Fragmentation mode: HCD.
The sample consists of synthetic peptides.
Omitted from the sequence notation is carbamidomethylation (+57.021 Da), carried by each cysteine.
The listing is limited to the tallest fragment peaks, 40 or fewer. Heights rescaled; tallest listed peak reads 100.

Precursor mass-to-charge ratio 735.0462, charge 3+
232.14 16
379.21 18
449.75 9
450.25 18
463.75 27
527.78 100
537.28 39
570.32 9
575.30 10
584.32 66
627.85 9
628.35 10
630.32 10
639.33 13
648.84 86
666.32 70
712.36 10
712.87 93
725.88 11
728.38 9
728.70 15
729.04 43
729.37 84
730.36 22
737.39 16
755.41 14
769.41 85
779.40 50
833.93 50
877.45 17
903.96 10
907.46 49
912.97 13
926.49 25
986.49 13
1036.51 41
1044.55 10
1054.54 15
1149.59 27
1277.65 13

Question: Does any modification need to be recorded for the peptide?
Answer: Negative.

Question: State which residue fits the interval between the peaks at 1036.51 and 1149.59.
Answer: The interval measures 113.08 and matches leucine or isoleucine (L/I), residue mass 113.08.

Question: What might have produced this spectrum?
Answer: HRTTFSPVQLEQLESAFGR - 0.99

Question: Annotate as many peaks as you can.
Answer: 232.14 is y2, 379.21 is y3, 450.25 is y4, 463.75 is b8++, 527.78 is b9++, 537.28 is y5, 575.30 is y10++, 584.32 is b10++, 630.32 is y11-H2O++, 639.33 is y11++, 648.84 is b11++, 666.32 is y6, 712.36 is b6-H2O, 712.87 is b12++, 728.38 is y13-H2O++, 729.04 is p-H2O+++, 729.37 is p-NH3+++, 730.36 is b6, 737.39 is y13++, 769.41 is b13++, 779.40 is y7, 833.93 is b14++, 877.45 is b15++, 903.96 is b16-H2O++, 907.46 is y8, 912.97 is b16++, 926.49 is b8, 986.49 is b17++, 1036.51 is y9, 1054.54 is b9, 1149.59 is y10, 1277.65 is y11

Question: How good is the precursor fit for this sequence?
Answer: Against the calculated m/z of 735.0467, the error is -0.6 ppm.

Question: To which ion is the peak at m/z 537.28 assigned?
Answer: m/z 537.28, ion y5, the last 5 residues (SAFGR), charge 1+.

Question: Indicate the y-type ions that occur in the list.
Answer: y2, y3, y4, y5, y6, y7, y8, y9, y10, y11 and y13.